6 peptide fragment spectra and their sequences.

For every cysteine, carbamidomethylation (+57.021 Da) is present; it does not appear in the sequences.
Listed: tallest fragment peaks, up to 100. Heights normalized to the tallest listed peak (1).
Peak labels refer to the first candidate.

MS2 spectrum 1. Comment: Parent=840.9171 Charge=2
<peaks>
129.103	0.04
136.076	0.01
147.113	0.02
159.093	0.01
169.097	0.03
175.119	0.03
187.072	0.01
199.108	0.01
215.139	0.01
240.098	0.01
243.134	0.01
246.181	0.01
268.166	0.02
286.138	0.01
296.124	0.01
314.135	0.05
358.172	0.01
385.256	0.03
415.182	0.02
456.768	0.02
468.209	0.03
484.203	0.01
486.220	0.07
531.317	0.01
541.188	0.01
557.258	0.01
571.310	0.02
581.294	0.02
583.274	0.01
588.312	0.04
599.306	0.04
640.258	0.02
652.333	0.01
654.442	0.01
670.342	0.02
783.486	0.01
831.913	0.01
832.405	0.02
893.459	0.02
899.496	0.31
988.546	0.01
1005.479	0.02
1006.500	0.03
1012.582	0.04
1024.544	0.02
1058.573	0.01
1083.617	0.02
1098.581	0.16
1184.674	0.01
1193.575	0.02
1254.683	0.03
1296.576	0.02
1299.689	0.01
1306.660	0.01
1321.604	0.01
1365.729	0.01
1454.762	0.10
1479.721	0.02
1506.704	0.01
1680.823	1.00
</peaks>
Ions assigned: y1 +R 175.119, y3 +PL 385.256, y5 +LR 654.442, y6 +E 783.486, y7^2+ +E 456.768, y10 +NVE 1254.683, y12 +AE 1454.762, b5 541.188, b6 +V 640.258, b11 1296.576, b13 +PL 1506.704, y8-NH3 1024.544, precursor-H2O^2+ 831.913, precursor-NH3^2+ 832.405, precursor 1680.823
Peptide call: [Gln->pyro-Glu]-QDAENVEEELRPLR (confidence 0.90)
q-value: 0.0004
Protein: Clp R domain-containing protein (SMACR_08097, A0A8S8ZQW4)

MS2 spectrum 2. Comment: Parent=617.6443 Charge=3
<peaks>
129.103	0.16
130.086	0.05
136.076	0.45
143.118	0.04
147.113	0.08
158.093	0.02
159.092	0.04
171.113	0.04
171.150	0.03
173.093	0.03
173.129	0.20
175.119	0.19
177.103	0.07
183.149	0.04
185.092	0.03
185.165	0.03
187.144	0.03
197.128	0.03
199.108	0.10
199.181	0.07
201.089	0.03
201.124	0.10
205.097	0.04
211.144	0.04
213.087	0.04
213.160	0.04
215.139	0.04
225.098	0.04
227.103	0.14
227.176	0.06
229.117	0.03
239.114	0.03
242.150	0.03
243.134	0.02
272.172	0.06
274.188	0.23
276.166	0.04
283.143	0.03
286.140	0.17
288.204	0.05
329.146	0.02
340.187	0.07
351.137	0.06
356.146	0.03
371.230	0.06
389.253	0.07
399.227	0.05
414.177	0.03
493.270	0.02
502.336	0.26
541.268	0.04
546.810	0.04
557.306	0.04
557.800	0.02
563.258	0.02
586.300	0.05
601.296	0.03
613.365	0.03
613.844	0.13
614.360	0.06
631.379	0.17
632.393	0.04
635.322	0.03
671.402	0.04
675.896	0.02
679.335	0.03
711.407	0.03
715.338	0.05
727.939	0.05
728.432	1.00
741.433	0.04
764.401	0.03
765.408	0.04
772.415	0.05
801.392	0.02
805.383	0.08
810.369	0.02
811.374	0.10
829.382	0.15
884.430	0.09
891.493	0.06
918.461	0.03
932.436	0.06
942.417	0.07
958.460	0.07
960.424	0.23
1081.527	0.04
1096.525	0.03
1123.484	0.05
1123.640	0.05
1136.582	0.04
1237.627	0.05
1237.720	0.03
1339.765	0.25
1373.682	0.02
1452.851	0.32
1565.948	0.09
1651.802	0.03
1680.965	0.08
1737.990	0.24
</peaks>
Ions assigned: y1 +R 175.119, y2 +T 276.166, y3 +I 389.253, y4 +L 502.336, y5 +E 631.379, y6 +P 728.432, y7 +Y 891.493, y10 +GGM 1136.582, y11 +T 1237.627, b2 +SL 201.124, b6 715.338, b8 +GG 829.382, b9 +M 960.424, b10 +Y 1123.484, y1-NH3 158.093, y5-H2O 613.365, y5-NH3 614.360, y6-NH3 711.407, y12-NH3^2+ 679.335, b8-H2O 811.374, b9-H2O 942.417, a2 173.129, a8 801.392, a9 932.436, internal-IT-CO 187.144, internal-IT-H2O 197.128, internal-PE-CO 199.108, internal-LI-CO 199.181, internal-IT 215.139, internal-PE 227.103, internal-LI 227.176, internal-HT 239.114, internal-EL 243.134, internal-PEL 340.187, internal-FEH 414.177, immonium Y 136.076
Peptide call: SLFEHTGGMYPELITR (confidence 0.99)
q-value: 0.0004
Protein: GTP cyclohydrolase II (SMACR_07018, A0A8S8ZCW7)

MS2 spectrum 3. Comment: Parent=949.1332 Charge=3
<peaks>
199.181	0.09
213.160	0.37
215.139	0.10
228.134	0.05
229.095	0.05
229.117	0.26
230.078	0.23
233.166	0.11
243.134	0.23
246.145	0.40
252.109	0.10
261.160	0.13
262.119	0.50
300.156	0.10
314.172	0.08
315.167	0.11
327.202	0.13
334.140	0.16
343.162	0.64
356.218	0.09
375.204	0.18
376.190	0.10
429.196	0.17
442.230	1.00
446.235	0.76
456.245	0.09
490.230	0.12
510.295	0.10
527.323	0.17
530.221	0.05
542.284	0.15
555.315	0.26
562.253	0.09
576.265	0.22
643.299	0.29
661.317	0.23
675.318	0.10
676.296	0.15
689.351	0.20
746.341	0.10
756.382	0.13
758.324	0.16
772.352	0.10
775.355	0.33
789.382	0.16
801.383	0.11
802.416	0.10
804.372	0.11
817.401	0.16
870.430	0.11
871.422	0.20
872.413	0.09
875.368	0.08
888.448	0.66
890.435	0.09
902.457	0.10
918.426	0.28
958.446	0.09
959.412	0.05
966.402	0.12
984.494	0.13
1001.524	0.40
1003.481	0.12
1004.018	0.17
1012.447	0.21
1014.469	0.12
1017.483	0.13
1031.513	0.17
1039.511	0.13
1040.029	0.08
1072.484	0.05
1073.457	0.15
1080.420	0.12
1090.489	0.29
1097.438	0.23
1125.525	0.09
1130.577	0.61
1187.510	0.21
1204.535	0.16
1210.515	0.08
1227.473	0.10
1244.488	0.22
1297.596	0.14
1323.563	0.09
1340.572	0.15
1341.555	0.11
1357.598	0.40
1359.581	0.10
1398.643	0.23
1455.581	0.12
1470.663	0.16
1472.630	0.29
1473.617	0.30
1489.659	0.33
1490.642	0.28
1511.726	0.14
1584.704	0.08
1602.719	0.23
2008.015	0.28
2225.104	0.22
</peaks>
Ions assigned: y4 446.235, y6 +ND 675.318, y7 +A 746.341, y8 +E 875.368, y9 +H 1012.447, y10 +L 1125.525, y12 +TA 1297.596, y13 +T 1398.643, y14 +L 1511.726, y14^2+ 756.382, y16^2+ +EV 870.430, y19^2+ +GPL 1004.018, y20^2+ +A 1039.511, y21 +F 2225.104, b2 +FN 262.119, b3 +L 375.204, y8-H2O^2+ 429.196
Peptide call: FNLMDFAGPLEVLTTALHEANDPSSR (confidence 0.99)
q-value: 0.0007
Protein: DJ-1/PfpI domain-containing protein (SMACR_00892, A0A8S8ZPG9)

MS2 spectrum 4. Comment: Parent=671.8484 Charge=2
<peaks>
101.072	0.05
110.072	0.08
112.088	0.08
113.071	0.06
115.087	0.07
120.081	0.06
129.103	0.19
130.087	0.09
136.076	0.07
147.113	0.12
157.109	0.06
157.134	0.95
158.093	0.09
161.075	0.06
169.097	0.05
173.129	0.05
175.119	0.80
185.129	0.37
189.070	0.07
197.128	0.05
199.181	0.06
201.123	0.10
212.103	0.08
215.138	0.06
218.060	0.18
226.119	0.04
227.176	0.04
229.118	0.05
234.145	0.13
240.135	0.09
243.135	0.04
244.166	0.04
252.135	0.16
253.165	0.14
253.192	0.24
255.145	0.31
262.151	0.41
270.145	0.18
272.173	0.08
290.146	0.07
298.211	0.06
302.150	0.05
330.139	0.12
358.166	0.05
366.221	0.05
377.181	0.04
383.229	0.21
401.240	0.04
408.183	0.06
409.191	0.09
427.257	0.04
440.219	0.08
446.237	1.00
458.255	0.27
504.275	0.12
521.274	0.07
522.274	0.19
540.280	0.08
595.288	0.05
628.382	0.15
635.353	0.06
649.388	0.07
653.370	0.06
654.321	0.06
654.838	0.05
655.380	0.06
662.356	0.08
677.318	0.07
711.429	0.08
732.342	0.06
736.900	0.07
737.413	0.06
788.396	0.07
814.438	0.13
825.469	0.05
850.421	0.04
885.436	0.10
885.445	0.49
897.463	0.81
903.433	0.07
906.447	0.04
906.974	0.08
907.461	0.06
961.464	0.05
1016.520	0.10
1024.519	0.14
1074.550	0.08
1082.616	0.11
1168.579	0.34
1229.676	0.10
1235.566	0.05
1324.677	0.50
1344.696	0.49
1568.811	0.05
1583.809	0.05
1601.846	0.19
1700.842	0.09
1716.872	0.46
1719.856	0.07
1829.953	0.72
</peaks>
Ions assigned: y1 +R 175.119, y2 +D 290.146, y4 +VG 446.237, y8 788.396, y9 +P 885.445, y10^2+ +R 521.274, b2 +GM 189.070, b4 +LR 458.255, b9 897.463, b12 +VGD 1168.579, y1-H2O 157.109, y1-NH3 158.093, y3-NH3 330.139, y10-NH3 1024.519, a2 161.075, immonium R-NH3 112.088
Peptide call: GMLRPGLGDVGDR (confidence 0.99)
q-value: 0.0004
Protein: uracil phosphoribosyltransferase (SMACR_00078, A0A8S8ZHV5)

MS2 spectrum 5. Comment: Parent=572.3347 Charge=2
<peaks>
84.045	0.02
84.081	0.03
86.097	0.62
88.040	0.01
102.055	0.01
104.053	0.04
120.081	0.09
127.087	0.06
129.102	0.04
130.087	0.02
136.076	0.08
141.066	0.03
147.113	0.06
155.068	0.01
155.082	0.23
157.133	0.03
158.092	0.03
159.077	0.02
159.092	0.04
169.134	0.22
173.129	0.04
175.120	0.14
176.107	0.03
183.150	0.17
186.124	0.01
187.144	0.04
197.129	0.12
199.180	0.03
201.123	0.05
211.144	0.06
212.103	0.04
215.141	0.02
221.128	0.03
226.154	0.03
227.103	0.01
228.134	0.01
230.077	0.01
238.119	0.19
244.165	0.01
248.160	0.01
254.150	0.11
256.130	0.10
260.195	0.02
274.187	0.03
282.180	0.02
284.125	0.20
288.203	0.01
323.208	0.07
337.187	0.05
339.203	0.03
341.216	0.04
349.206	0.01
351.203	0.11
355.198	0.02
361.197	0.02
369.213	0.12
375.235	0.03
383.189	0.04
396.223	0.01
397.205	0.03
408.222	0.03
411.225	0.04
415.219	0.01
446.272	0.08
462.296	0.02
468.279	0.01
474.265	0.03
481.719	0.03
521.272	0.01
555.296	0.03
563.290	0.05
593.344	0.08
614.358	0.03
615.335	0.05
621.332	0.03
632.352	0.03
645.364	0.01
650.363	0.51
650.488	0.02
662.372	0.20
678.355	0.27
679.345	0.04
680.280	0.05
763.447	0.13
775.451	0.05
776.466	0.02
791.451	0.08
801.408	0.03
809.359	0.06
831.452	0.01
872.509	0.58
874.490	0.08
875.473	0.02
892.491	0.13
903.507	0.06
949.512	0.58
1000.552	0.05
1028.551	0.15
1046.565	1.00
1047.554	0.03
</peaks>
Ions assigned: y1 +K 147.113, y2 +T 248.160, y3 +T 349.206, y4 +L 462.296, y6 +AE 662.372, y7 +I 775.451, y8 +P 872.509, b2 +GT 159.077, b4 +IP 369.213, y1-H2O 129.102, y1-NH3 130.087, b2-H2O 141.066, b3-H2O 254.150, b4-H2O 351.203, a3 244.165, a4 341.216, internal-PIA 282.180, internal-PIAE 411.225, internal-AELT 415.219, immonium E-H2O 84.045, immonium K-NH3 84.081, immonium L/I 86.097, immonium E 102.055
Peptide call: GTIPIAELTTK (confidence 0.99)
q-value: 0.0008
Protein: Proline--tRNA ligase (SMACR_01158, A0A8S8ZFQ8)

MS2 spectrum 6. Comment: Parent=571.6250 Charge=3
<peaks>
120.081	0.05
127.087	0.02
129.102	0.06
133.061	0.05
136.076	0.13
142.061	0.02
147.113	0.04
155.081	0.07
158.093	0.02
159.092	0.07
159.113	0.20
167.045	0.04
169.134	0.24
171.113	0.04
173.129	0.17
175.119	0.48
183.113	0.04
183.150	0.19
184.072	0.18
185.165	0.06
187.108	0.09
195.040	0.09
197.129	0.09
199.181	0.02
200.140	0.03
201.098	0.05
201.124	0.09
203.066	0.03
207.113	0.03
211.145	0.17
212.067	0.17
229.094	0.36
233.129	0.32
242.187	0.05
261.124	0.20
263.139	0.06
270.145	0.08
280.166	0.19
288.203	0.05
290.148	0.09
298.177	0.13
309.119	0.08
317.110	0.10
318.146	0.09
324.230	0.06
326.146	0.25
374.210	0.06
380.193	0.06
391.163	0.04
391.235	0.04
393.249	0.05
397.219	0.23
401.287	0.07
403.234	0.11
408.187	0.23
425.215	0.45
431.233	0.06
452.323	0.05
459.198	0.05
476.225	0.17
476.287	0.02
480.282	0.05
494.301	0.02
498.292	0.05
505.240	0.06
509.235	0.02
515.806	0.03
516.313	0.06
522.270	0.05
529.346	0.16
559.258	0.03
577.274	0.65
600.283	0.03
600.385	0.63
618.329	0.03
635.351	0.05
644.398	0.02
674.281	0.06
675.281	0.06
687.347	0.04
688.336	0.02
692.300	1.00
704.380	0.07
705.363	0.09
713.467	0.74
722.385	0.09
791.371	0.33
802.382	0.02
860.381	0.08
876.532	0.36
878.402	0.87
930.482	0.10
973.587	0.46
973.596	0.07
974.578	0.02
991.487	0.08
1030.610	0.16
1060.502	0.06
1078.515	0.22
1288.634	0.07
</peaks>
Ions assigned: y1 +R 175.119, y2 +D 290.148, y3 +W 476.225, y4 +T 577.274, y5 +D 692.300, y6 +V 791.371, y7 +S 878.402, y8 +I 991.487, y9 +S 1078.515, b2 +NN 229.094, b3 +P 326.146, b4 +V 425.215, b5 +P 522.270, b6 +I 635.351, b7 +S 722.385, y1-NH3 158.093, y3-NH3 459.198, y4-H2O 559.258, y5-NH3 675.281, y9-H2O 1060.502, b2-NH3 212.067, b3-NH3 309.119, b4-NH3 408.187, b5-NH3 505.240, b6-NH3 618.329, b7-H2O 704.380, b7-NH3 705.363, a2 201.098, a4 397.219, internal-SV-CO 159.113, internal-PV-CO 169.134, internal-IS-CO 173.129, internal-IS-H2O 183.113, internal-PI-CO 183.150, internal-SV 187.108, internal-PV 197.129, internal-IS 201.124, internal-PI 211.145, internal-PIS-H2O 280.166, internal-PIS 298.177, internal-PVPIS 494.301, internal-PISIS 498.292, immonium W 159.092
Peptide call: NNPVPISISVDTWDR (confidence 0.99)
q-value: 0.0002
Protein: Biotin carboxylase (SMACR_09567, A0A8S8ZG96)

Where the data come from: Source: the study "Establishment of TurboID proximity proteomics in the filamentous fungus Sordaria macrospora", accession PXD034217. Sample: Sordaria macrospora. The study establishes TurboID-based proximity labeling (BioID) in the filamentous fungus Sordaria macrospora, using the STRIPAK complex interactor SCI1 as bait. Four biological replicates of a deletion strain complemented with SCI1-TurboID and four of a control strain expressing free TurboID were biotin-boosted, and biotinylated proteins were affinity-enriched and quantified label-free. Protein digestion was performed with trypsin. The data come from Q Exactive HF. Multiply charged fragments may be listed at their singly charged m/z, since the data were charge-deconvoluted.